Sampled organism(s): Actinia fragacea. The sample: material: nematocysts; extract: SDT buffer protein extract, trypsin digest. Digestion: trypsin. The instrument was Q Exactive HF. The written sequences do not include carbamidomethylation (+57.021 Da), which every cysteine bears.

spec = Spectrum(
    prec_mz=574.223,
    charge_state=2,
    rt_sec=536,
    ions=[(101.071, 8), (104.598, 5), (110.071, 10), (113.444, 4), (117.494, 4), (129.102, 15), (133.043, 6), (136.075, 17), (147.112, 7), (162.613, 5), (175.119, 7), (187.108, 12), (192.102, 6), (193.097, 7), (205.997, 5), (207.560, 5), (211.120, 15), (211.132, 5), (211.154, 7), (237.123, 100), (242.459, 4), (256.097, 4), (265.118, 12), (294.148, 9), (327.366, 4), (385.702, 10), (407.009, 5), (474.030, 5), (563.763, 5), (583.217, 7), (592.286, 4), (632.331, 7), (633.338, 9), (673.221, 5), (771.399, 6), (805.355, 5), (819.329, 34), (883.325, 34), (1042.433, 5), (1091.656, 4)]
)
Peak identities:
147.11  y_1+
294.15  y_2+
583.22  y_4+
883.33  y_7+
265.12  b_2+
129.10  y_1-H2O+
819.33  y_7-CH4SO+
237.12  a_2+
133.04  imm(C(cam))
136.08  imm(Y)
Putative peptide: TYGNECEM[Oxidation]K, probability 99%
Modifications: oxidation on M8
Calculated mass: 1146.4322 Da
Matched intensity: 56%
Bonds covered: 4 of 8